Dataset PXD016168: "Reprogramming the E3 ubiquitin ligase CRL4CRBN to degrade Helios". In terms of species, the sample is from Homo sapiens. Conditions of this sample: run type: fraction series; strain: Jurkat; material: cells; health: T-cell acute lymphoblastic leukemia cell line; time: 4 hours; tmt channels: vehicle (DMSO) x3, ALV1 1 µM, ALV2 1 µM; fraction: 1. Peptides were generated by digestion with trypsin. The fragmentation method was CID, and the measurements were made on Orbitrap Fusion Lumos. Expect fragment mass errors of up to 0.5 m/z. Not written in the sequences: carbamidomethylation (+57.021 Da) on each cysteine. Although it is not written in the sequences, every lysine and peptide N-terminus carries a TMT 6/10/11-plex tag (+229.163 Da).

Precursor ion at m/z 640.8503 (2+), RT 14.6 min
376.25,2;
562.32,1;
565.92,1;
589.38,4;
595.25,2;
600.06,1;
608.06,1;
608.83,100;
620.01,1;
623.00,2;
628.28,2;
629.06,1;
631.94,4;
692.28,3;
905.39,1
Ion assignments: 376.25 y1 | 589.38 y4 | 692.28 b4 | 905.39 b7 | 631.94 precursor-H2O 2+
Putative peptide: AM[Oxidation]EDGGVK - tentative, 50% / SDEMNVK - speculative, 35%
More than one sequence is compatible with the scan.
Observed mass: 1279.686 Da